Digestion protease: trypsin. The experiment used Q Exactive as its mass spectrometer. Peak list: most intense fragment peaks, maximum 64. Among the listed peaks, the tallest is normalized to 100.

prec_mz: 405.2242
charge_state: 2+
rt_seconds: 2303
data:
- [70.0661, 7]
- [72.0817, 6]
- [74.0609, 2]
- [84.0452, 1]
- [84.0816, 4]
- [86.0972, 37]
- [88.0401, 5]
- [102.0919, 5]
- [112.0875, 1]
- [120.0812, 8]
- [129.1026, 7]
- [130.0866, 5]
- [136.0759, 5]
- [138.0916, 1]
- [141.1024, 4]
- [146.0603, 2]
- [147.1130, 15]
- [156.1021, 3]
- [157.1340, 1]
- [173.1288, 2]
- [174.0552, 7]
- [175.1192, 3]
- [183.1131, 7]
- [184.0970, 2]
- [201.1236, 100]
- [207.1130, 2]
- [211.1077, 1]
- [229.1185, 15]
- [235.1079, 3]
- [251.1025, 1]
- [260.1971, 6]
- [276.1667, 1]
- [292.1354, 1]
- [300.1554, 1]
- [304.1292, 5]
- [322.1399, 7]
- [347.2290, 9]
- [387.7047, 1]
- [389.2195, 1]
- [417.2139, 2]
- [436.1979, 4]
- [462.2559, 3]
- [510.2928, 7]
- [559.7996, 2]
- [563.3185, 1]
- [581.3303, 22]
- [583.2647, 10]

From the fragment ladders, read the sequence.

For precursor m/z 405.2242 and charge 2+: neutral mass 808.434 Da.

Starting from water plus a proton (19.018), the y series reads from the C-terminus:
y1 147.1130: +128.0952 = K
y2 260.1971: +113.0841 = L/I
y3 347.2290: +87.0319 = S
y4 510.2928: +163.0638 = Y
y5 581.3303: +71.0375 = A
Mass difference, last y ion to MH+: 228.11 = possibly D + L/I, or E + V, or M + P

b ladder (N-terminus first), start = proton (1.007):
b2 229.1185: +228.1112 = possibly D + L/I, or E + V, or M + P
b3 300.1554: +71.0369 = A

The steps fix <228.1112>AYSLK, where a mass stands for residues that they leave open. L stands for leucine or isoleucine, which have the same mass.

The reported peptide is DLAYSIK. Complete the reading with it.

Gap 228.1112 -> DL (228.111)
Peptide mass: 808.433 Da (calculated).

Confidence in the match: good
Fragment matches: 147.11 y1 | 260.20 y2 | 347.23 y3 | 510.29 y4 | 581.33 y5 | 229.12 b2 | 300.16 b3 | 129.10 y1-H2O | 130.09 y1-NH3 | 563.32 y5-H2O | 211.11 b2-H2O | 88.04 a1 | 201.12 a2 | 207.11 internal AY-CO | 235.11 internal AY | 251.10 internal YS | 304.13 internal AYS-H2O | 322.14 internal AYS | 84.08 Imm-K-NH3 | 86.10 Imm-L/I | 136.08 Imm-Y